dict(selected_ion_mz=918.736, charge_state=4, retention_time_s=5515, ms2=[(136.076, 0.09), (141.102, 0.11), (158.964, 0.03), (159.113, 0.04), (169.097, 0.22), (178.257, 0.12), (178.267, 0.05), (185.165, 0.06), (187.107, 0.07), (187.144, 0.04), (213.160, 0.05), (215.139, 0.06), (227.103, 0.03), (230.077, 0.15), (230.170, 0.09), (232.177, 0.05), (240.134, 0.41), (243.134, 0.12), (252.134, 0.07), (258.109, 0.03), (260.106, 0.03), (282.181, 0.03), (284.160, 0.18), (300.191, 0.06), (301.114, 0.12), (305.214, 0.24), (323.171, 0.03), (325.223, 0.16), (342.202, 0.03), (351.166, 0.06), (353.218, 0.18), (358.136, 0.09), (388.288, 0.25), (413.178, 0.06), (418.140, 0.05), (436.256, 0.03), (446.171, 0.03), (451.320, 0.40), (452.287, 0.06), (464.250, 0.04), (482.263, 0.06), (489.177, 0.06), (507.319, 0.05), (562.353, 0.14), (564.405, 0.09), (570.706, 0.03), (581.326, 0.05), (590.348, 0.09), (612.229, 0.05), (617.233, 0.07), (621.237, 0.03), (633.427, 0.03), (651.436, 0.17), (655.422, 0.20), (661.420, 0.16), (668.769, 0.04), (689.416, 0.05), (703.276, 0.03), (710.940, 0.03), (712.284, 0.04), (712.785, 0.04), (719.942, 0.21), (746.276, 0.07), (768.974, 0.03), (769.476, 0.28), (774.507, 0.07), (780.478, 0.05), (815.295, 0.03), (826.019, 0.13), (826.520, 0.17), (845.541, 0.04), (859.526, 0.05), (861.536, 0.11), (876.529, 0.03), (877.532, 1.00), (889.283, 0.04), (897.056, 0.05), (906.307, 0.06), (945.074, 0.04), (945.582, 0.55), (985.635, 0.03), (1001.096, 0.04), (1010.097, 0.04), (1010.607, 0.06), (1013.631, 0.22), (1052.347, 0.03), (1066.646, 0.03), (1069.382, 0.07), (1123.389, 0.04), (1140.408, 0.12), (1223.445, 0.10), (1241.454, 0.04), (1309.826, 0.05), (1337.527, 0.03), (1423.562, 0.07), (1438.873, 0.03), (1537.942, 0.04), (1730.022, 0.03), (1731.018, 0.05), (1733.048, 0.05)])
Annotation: 877.532 [y(5)] | 945.582 [y(12)++] | 240.134 [PAA internal] | 451.320 [y(1)] | 769.476 [y(8)++] | 305.214 [cleaved tag] | 169.097 [PA internal] | 719.942 [y(7)++] | 655.422 [y(6)++] | 353.218 [PAAI internal] | 651.436 [y(3)] | 826.520 [y(9)++ isotope] | 661.420 [VEK(tmtpro) internal] | 230.077 [b(2)] | 562.353 [EK(tmtpro) internal] | 826.019 [y(9)++] | 243.134 [LE internal] | 1140.408 [b(10)] | 301.114 [b(3)] | 141.102 [PA-CO internal] | 861.536 [y(10)++] | 1223.445 [b(11)-H2O] | 136.076 [imm(Y)] | 358.136 [b(4)] | 564.405 [y(2)] | 746.276 [b(7)] | 617.233 [b(6)] | 774.507 [IVEK(tmtpro) internal] | 1423.562 [b(13)-H2O] | 187.107 [SV internal] | 1010.607 [y(13)++ isotope] | 489.177 [b(5)] | 906.307 [b(8)] | 300.191 [LSV internal] | 215.139 [TL internal] | 185.165 [VL-CO internal] | 452.287 [PAAIV internal] | 859.526 [y(5)-H2O] | 780.478 [y(4)] | 581.326 [PAAIVE internal] | 213.160 [VL internal] | 897.056 [y(11)++] | 1309.826 [y(6)] | 418.140 [QEC(cam) internal] | 1537.942 [y(8)] | 1123.389 [b(10)-NH3] | 159.113 [SV-CO internal] | 1001.096 [y(13)-H2O++] | 1241.454 [b(11)] | 1010.097 [y(13)++] | 889.283 [b(8)-NH3] | 187.144 [TL-CO internal] | 710.940 [y(7)-H2O++] | 1438.873 [y(7)] | 258.109 [QE internal] | 282.181 [LSV-H2O internal] | 342.202 [VLE internal] | 1052.347 [b(9)-NH3] | 260.106 [MQ internal] | 1066.646 [y(14)++] | 446.171 [GMQE internal] | 227.103 [EP internal] | 633.427 [y(3)-H2O]
Interpretation: NDAGMQEC(cam)YATLSVLEPAAIVEK(tmtpro)PESIK(tmtpro)
Confidence: confident
Modified residues: carbamidomethylation on C8, a TMTpro tag on K23 and a TMTpro tag on K28 | Formula: C148[13C]14H265N35[15N]4O52S2 | Calculated mass: 3670.9083 Da | Explained intensity: 75% | Bonds covered: 23 of 27 | Protein match: Titin (Ttn, A2ASS6) | Organism: Mus musculus | Neutral mass: 3670.915 Da | Order taken from the database: N1-D2, Y9-A10, L12-V14

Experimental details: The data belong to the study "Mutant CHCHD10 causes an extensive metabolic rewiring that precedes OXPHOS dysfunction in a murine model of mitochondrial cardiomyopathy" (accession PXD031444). Derived from Mus musculus. Recorded for this sample: material: heart. Enzyme used for proteolysis: trypsin. Data were collected with HCD fragmentation on Orbitrap Fusion Lumos.